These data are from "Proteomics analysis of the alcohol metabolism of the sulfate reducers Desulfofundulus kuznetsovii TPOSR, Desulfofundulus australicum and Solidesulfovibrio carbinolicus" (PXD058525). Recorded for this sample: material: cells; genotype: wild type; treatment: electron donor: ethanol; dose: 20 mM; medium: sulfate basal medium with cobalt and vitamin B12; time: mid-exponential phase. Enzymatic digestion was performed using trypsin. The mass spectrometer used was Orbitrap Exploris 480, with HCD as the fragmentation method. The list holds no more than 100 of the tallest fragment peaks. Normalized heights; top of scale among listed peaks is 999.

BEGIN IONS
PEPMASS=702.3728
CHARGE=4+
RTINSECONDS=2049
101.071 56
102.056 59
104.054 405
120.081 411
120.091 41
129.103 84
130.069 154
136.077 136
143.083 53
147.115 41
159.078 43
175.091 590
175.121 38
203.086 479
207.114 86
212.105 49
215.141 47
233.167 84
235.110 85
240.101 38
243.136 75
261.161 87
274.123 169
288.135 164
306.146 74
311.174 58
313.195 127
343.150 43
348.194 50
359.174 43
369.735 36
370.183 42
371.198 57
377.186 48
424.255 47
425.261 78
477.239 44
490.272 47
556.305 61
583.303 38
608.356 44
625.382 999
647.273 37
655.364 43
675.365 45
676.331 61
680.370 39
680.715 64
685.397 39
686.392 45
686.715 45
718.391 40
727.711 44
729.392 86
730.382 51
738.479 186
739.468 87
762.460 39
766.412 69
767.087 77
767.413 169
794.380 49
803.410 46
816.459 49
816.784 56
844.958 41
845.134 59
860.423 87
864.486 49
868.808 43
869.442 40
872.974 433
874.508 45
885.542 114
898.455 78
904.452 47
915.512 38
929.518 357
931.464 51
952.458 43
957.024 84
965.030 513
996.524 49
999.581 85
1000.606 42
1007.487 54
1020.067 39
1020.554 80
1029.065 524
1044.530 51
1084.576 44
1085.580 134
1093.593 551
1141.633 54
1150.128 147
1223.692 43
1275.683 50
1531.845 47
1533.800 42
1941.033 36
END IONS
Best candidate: MAASFLEQALGRPGTNYNFLPQRPK
Certainty: 99%
Formula: C126H196N36O35S
Mass error: +8.4 ppm
Share of listed intensity explained: 72%
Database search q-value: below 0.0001
Measured neutral mass: 2805.462 Da
Peak annotations: 625.382 y5; 175.091 a2; 1093.593 y19++; 1029.065 y18++; 965.030 y17++; 203.086 b2; 872.974 y15++; 120.081 immonium F; 104.054 immonium M; 929.518 y16++; 274.123 b3; 288.135 internal ASF-H2O; 1150.128 y20++; 136.077 immonium Y; 313.195 y5++; 885.542 y7; 261.161 internal FL; 207.114 internal SF-CO; 729.392 y19+++; 999.581 y8; 235.110 internal SF; 129.103 y1-H2O; 233.167 internal FL-CO; 1020.554 y18-NH3++; 767.087 y20+++; 243.136 internal LE; 306.146 internal ASF; 766.412 y13++; 102.056 immonium E; 371.198 internal LEQ; 101.071 immonium Q; 143.083 internal AA; 1044.530 b10-H2O; 348.194 internal SFL; 377.186 internal AASF; 215.141 internal LE-CO; 904.452 b17++; 477.239 internal SFLE; 608.356 y5-NH3; 1084.576 y19-H2O++; 343.150 b4-H2O; 159.078 internal AS; 868.808 y23+++; 952.458 b18-H2O++; 147.115 y1; 1020.067 y18-H2O++; 680.370 y11-H2O++; 369.735 y6++